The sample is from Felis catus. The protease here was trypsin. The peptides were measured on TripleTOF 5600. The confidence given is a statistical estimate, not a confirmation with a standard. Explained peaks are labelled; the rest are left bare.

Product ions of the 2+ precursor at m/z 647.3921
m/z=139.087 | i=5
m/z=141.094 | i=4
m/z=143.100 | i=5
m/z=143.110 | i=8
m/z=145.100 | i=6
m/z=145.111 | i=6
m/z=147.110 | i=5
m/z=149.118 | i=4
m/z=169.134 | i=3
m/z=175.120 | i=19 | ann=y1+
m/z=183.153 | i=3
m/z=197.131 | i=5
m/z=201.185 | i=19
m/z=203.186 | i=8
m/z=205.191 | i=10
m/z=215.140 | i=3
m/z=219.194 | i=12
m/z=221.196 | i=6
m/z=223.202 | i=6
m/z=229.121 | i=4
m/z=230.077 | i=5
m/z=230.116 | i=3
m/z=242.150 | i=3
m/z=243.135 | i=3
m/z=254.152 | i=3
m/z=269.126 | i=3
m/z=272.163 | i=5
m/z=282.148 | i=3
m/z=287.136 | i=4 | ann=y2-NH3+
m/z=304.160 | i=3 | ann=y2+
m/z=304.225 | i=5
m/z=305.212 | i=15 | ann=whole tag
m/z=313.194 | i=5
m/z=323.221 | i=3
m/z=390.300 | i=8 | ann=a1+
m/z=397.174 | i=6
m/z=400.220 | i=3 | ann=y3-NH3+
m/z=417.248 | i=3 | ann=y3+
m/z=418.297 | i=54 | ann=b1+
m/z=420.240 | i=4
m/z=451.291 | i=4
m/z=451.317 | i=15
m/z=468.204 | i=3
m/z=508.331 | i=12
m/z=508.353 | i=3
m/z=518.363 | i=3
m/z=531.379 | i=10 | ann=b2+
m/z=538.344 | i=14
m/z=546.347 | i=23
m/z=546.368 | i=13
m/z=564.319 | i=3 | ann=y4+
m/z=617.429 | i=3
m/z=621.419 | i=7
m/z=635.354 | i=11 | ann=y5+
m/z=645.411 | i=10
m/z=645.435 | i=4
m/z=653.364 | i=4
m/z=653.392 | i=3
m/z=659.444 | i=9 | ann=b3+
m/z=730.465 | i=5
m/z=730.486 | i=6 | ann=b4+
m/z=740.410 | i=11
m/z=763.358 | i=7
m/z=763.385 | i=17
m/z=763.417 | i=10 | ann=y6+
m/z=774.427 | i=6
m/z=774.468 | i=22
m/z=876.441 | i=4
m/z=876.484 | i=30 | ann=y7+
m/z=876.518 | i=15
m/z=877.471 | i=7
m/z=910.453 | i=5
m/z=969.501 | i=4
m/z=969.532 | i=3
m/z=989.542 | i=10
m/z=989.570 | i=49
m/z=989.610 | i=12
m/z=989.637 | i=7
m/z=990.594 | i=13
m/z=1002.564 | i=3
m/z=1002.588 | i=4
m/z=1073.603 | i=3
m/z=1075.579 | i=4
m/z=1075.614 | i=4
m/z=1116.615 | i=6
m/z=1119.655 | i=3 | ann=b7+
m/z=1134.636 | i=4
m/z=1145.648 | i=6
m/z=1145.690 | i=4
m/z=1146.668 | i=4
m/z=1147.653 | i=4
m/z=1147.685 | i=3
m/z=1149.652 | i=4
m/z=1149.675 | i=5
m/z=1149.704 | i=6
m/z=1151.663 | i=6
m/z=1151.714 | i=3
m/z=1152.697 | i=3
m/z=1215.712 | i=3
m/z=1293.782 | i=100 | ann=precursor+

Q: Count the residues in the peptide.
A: Residues: 8.

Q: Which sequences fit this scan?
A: [+304.2054]-LLQAFLER [almost certain, 99%]

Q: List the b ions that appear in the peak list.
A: b1, b2, b3, b4 and b7.

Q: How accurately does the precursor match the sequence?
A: Calculated m/z: 647.3952; error: -4.8 ppm.